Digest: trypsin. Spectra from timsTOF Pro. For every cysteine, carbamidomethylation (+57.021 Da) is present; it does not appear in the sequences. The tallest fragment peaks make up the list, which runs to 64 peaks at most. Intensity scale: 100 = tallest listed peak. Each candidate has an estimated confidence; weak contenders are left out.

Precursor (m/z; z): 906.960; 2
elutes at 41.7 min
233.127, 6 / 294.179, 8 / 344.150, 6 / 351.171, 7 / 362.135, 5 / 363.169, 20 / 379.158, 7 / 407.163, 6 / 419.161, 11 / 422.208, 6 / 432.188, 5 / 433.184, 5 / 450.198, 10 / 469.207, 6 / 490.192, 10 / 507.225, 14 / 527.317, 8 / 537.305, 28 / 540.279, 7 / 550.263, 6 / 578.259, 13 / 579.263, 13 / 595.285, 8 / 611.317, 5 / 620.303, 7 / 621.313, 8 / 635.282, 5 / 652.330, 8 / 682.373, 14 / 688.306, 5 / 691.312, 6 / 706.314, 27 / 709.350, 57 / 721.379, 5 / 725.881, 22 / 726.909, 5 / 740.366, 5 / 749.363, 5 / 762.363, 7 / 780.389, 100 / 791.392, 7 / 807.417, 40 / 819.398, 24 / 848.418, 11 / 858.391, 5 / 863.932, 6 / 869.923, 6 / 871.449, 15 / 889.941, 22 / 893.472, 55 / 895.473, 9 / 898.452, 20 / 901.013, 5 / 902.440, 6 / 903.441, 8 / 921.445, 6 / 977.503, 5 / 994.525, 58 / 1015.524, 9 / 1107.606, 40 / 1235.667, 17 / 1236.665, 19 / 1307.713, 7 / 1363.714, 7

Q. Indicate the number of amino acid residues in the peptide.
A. Its length is 17 residues.

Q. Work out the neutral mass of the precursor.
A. It is 1811.905 Da, since (m/z − 1.00728) × 2 gives that value.

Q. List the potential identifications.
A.
  AQYSGAQLTVAGEDKFK (prob. 99%)

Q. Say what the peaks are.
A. y2 = 294.179, b3 = 363.169, b4-H2O = 432.188, b4 = 450.198, b5-NH3 = 490.192, b5 = 507.225, y4 = 537.305, a6 = 550.263, b6 = 578.259, y13++ = 682.373, b7-H2O = 688.306, b7 = 706.314, y14++ = 725.881, y15++ = 807.417, b8 = 819.398, y16++ = 871.449, y8 = 893.472, precursor-NH3++ = 898.452, b9-H2O = 902.440, y9-NH3 = 977.503, y9 = 994.525, y10 = 1107.606, y11 = 1235.667, y11 13C = 1236.665, y13 = 1363.714

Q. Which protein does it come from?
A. Elongation factor 1-gamma (KXQ929_LOCUS21860, A0A819GHZ3, Adineta steineri), residues 26 to 42; number of other genes with the same peptide: 6.

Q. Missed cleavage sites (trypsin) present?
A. 1 found, after K15.